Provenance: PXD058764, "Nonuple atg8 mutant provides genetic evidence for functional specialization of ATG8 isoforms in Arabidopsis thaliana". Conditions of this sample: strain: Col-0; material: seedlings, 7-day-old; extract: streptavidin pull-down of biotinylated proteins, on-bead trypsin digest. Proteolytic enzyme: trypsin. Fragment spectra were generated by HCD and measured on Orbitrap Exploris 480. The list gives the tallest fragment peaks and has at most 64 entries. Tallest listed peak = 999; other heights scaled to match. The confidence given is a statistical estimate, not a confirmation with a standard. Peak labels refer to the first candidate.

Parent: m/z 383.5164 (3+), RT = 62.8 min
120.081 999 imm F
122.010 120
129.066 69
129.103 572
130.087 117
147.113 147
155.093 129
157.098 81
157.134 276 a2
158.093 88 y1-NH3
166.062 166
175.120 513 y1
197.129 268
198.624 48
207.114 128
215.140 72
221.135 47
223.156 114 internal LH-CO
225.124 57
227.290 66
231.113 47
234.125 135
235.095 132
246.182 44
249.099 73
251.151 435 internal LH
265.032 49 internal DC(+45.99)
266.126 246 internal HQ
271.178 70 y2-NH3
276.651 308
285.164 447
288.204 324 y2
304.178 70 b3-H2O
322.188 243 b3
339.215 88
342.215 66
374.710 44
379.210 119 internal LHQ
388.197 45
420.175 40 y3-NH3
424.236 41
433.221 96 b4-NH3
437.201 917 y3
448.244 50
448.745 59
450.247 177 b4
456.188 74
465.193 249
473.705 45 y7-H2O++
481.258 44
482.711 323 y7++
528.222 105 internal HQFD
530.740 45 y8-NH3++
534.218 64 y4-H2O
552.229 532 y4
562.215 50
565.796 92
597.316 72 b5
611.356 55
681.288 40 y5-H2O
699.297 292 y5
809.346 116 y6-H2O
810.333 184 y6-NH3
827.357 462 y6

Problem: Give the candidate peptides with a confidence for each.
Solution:
1. ALHQFDC(+45.99)LR - secure, 99%